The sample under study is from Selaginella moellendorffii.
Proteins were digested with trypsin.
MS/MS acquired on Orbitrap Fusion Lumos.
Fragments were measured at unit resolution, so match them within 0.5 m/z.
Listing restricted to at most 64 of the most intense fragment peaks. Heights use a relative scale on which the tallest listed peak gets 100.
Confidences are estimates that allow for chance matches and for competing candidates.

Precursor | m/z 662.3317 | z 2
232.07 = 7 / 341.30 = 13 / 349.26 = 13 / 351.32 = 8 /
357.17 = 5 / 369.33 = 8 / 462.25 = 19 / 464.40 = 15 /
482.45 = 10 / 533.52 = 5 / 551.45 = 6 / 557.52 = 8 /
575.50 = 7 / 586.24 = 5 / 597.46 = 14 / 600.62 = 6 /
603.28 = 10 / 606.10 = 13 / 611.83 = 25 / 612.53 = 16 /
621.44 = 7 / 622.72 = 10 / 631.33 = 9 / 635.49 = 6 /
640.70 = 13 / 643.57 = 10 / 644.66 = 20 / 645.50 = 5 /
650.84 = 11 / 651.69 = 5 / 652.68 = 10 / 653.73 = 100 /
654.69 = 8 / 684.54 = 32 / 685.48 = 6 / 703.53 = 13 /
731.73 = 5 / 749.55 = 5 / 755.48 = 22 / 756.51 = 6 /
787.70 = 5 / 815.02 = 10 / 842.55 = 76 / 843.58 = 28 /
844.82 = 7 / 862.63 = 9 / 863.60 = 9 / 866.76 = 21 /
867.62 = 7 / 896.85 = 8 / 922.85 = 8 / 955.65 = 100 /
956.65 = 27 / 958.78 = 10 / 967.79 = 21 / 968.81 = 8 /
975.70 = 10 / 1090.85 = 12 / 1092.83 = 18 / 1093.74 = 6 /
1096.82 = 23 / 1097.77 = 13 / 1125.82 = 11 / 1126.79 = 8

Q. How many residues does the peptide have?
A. A total of 13 residues.

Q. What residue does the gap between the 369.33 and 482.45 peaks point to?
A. The observed gap, 113.12, agrees with the residue mass of leucine or isoleucine (L/I), 113.08.

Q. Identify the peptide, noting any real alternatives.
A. {"TPGILSASSYDGR": "firm"}

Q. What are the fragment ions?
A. 341.30 = a4; 351.32 = b4-H2O; 369.33 = b4; 464.40 = b5-H2O; 482.45 = b5; 551.45 = b6-H2O; 597.46 = y5; 653.73 = precursor-H2O++; 684.54 = y6; 685.48 = y6 isotope; 755.48 = y7; 756.51 = y7 isotope; 842.55 = y8; 843.58 = y8 isotope; 955.65 = y9; 956.65 = y9 isotope; 1092.83 = b11; 1093.74 = b11 isotope; 1125.82 = y11; 1126.79 = y11 isotope

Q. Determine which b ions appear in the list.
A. b4, b5 and b11.

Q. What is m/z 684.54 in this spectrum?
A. For m/z 684.54, the assignment is y6: the last 6 residues (SSYDGR), charge 1+.

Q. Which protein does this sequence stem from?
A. Uncharacterized protein (SELMODRAFT_233891, D8SFH3), residues 287 to 299 (not unique: other genes encoding it, 1).